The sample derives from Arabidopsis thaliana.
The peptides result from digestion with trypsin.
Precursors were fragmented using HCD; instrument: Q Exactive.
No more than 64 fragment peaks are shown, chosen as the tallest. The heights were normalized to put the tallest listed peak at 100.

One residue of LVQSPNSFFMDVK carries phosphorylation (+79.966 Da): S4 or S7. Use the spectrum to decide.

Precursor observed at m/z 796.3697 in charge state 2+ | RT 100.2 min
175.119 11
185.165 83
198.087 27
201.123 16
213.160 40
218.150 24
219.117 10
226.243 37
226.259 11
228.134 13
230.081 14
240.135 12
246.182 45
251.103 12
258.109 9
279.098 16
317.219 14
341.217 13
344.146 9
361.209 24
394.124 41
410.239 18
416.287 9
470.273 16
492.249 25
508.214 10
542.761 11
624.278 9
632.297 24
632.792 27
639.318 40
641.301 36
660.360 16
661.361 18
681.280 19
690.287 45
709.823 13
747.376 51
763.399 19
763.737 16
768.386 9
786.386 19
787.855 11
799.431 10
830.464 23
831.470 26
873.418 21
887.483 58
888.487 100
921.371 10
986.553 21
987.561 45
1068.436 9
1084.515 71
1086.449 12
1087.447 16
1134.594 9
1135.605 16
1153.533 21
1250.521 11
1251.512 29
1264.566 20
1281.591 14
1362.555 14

The signal assigned to y9++ at 542.761, y7 at 873.418 and y9 at 1084.515 is compatible with S4 and not with S7. So it is S4: LVQS[Phospho]PNSFFMDVK.

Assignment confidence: 99%
Assignments: {"a2": 185.165, "y9": 1084.515, "prec-H3PO4++": 747.376, "y11++": 690.287, "y2": 246.182, "b2": 213.160, "y5": 639.318, "y11-H3PO4++": 641.301, "y10": 1251.512, "y4": 492.249, "y3": 361.209, "y10-H3PO4": 1153.533, "y7": 873.418, "y11-H2O++": 681.280, "y6": 786.386, "b4-H3PO4": 410.239, "y11-NH3": 1362.555, "y11-H3PO4": 1281.591, "b3": 341.217, "int(VQ)": 228.134, "prec-NH3++": 787.855, "y9++": 542.761, "b4": 508.214}